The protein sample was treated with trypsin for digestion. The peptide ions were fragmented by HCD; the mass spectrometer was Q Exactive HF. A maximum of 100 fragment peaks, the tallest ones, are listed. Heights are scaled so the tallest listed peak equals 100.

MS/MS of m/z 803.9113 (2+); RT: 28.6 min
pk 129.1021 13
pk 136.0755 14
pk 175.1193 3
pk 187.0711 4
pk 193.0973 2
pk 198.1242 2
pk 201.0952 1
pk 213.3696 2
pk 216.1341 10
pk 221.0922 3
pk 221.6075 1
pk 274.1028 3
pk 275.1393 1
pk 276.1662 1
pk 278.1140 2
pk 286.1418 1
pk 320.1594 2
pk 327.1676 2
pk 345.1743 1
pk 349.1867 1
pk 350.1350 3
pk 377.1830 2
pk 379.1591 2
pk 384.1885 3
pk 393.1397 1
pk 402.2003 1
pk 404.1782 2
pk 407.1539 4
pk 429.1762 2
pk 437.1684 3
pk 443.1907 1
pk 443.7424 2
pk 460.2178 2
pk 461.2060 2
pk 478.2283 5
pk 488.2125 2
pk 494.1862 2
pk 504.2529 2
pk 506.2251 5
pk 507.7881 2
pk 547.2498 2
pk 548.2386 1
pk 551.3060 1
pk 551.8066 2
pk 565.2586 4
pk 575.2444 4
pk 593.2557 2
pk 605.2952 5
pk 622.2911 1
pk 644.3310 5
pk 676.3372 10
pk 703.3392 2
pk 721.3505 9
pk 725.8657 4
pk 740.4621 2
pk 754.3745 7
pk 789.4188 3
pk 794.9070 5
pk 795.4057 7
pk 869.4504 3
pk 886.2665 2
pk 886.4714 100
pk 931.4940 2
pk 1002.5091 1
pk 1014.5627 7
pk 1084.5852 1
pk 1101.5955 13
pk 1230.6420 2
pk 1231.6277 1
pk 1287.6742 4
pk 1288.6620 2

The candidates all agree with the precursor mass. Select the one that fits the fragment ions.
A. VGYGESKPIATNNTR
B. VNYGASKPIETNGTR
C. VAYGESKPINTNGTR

Candidate A.

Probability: 99%
Ions assigned:
886.4714 → y8
136.0755 → immonium Y
1101.5955 → y10
129.1021 → a2
676.3372 → y6
216.1341 → int SK
721.3505 → b7
1014.5627 → y9
754.3745 → y14++
795.4057 → p-NH3++
605.2952 → y5
644.3310 → y12++
794.9070 → p-H2O++
478.2283 → a5
506.2251 → b5
1287.6742 → y12
575.2444 → b6-H2O
407.1539 → int GYGE
187.0711 → int GE
725.8657 → y13++
565.2586 → a6
274.1028 → int GES
789.4188 → y7
350.1350 → int YGE
221.0922 → int GY
175.1193 → y1
869.4504 → y8-NH3
437.1684 → int YGES
198.1242 → int SK-H2O
593.2557 → b6
1230.6420 → y11
504.2529 → y4
278.1140 → int GYG
507.7881 → y9++
488.2125 → b5-H2O
443.7424 → y8++
320.1594 → b3
703.3392 → b7-H2O
931.4940 → b9
377.1830 → b4
193.0973 → int GY-CO
327.1676 → int ESK-H2O
551.8066 → y10++ isotope
551.3060 → y10++
345.1743 → int ESK
276.1662 → y2
1002.5091 → b10
1084.5852 → y10-NH3
402.2003 → int GESK
349.1867 → a4